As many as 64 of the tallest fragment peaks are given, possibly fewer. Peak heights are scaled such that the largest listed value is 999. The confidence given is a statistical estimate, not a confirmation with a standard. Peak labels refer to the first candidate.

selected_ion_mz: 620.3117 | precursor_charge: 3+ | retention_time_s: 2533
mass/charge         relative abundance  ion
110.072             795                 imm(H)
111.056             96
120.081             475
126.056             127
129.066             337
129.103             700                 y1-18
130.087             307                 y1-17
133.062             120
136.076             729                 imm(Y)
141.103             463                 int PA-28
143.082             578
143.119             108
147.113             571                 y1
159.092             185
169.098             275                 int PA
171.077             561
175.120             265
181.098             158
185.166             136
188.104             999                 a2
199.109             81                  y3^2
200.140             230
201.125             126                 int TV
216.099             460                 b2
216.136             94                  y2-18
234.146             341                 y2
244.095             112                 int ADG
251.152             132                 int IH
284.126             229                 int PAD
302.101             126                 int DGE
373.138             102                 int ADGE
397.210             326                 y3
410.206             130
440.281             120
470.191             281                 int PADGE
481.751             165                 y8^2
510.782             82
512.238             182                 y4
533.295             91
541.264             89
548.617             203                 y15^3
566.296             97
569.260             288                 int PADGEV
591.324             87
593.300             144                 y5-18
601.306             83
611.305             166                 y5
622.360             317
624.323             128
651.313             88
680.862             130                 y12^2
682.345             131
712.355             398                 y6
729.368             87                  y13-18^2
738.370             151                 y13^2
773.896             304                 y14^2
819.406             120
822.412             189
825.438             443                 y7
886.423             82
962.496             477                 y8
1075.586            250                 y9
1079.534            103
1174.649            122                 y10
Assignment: NTPADGEVIHLTVDYSK
Match confidence: 0.99
Other contenders: none
Modifications: none
Elemental formula: C81H127N21O29
Calculated monoisotopic mass: 1857.9109 Da
Mass error: +1.3 ppm
Matched intensity: 67%
Precursor neutral mass: 1857.913 Da
Termini: one end was not made by the enzyme
Residues whose order the peaks leave open: N1-T2, G6-E7

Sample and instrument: Enzymatic digestion was performed using trypsin. Ions fragmented via HCD.